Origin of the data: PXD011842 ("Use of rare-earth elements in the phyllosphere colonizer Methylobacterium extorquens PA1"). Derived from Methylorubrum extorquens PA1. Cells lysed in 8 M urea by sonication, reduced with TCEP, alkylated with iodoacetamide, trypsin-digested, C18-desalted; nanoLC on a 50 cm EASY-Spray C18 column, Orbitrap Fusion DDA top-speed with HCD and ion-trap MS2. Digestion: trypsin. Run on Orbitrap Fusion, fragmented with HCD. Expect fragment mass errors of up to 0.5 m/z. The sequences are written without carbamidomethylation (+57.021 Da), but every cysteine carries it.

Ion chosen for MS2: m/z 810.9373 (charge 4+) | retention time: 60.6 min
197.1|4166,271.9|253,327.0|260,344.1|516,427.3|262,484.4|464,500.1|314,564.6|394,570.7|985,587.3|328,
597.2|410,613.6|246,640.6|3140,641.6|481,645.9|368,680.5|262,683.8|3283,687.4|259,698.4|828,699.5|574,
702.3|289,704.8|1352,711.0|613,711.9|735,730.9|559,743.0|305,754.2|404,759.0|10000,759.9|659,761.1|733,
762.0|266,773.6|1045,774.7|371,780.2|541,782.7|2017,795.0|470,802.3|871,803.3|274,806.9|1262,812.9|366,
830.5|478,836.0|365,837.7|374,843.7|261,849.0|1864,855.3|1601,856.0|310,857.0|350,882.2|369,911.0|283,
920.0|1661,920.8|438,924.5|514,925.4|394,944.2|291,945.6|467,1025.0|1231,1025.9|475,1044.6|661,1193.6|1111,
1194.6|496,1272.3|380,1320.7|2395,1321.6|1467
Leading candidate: DRPDLTPEGPDPLESTIKPTAAPVRPITTR
ID confidence: confident
Lower-ranked matches: none
Theoretical neutral mass: 3239.7150 Da
Share of listed intensity explained: 32%
Species: Methylorubrum extorquens
Order not fixed by the main ion series: D1-D4, L5-T6, P7-E8, G9-D11, P12-E14, S15-T16, P19-R25, P26-R30
Peak assignments:
y19^3+ 683.8
y12^2+ 640.6
y17^2+ or y26^3+ 920.0
y16^2+ 855.3
y13^2+ 704.8
y19^2+ 1025.0
b11 1193.6
y22^3+ 773.6
y16^3+ 570.7
b6 698.4
y14^2+ 761.1
b8 924.5
b11 isotope 1194.6
b4 484.4
y24^2+ 1272.3
y5 587.3